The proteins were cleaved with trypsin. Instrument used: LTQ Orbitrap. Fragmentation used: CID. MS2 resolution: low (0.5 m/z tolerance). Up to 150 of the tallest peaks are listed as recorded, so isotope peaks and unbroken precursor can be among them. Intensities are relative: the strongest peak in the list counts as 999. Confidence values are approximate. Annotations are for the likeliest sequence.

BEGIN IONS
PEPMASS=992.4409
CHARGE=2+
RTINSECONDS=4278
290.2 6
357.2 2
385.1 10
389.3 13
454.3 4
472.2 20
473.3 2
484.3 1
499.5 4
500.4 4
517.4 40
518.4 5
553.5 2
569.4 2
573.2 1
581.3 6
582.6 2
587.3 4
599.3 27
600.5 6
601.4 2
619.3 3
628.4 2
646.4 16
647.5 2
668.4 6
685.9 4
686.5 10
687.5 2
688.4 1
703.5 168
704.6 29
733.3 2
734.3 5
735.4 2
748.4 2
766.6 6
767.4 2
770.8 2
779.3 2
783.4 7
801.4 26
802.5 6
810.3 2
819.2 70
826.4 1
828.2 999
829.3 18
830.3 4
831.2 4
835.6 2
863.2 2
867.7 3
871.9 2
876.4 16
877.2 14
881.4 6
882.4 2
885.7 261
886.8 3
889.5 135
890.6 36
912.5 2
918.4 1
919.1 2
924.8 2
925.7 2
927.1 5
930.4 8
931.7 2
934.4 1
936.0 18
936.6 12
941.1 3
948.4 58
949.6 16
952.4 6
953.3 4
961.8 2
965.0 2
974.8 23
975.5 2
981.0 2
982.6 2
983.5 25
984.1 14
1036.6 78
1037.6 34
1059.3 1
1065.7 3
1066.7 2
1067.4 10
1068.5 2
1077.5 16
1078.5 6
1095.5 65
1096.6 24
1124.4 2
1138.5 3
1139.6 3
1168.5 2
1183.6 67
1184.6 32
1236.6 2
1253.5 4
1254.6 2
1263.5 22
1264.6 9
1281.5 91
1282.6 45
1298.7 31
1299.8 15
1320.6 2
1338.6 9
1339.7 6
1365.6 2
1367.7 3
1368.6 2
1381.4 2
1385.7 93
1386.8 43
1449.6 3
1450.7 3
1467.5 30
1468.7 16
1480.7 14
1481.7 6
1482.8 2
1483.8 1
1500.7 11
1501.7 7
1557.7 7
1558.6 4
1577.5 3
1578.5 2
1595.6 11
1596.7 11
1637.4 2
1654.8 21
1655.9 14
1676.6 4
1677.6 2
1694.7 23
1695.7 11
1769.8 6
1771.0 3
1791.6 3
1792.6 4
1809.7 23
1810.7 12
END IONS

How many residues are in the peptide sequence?
Residues: 17.

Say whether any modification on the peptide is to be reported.
Modifications to report: none.

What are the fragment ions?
[(517.4, "y4"), (703.5, "y6 +GE"), (889.5, "y7 +W"), (1036.6, "y8 +F"), (1183.6, "y9 +F"), (1298.7, "y10 +D"), (1385.7, "y11 +S"), (1654.8, "y14 +PGD"), (828.2, "y14(2+)"), (885.7, "y15(2+) +D"), (599.3, "b6"), (801.4, "b8 +SD"), (948.4, "b9 +F"), (1095.5, "b10 +F"), (1281.5, "b11 +W"), (1694.7, "b15"), (1809.7, "b16 +D"), (1263.5, "b11-H2O"), (983.5, "parent-H2O(2+)"), (518.4, "y4 iso1"), (600.5, "b6 iso1"), (704.6, "y6 iso1"), (802.5, "b8 iso1"), (890.6, "y7 iso1"), (1037.6, "y8 iso1"), (1096.6, "b10 iso1"), (1184.6, "y9 iso1"), (1264.6, "b11-H2O iso1"), (1282.6, "b11 iso1"), (1299.8, "y10 iso1"), (1386.8, "y11 iso1"), (1655.9, "y14 iso1"), (1695.7, "b15 iso1"), (1810.7, "b16 iso1")]

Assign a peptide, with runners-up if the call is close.
ITDPGDSDFFWGEQVDR, probability 0.99

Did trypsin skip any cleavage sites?
No missed cleavages.

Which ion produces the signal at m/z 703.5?
It is y6 at m/z 703.5: the last 6 residues (GEQVDR), charge 1+.

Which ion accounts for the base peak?
The m/z 828.2 peak is y14(2+), meaning the last 14 residues (PGDSDFFWGEQVDR), charge 2+.